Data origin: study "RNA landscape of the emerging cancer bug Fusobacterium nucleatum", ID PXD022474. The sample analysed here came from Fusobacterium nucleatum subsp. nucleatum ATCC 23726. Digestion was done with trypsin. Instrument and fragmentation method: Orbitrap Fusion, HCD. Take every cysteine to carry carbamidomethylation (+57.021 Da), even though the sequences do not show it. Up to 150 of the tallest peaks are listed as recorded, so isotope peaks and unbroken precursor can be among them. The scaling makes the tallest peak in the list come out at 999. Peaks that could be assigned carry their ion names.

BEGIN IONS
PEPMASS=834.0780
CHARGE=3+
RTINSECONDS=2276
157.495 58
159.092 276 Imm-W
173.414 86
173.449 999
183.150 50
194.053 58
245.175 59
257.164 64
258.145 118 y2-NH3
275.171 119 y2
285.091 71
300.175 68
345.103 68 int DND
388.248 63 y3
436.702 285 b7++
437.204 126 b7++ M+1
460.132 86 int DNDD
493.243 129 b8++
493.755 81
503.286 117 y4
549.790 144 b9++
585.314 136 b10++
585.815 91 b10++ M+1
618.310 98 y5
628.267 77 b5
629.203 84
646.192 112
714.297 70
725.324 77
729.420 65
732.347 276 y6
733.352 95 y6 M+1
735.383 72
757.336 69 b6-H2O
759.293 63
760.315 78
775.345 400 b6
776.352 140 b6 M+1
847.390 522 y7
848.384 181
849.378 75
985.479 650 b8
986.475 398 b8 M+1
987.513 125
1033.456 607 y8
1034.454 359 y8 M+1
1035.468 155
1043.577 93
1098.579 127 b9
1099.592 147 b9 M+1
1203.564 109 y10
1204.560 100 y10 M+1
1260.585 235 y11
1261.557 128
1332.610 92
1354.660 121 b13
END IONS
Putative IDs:
- [Delta:H(2)C(2)]-DKWGDFPIIAAGGIWDNDDIQK - 0.80
- other - 0.20
Observed mass: 2499.212 Da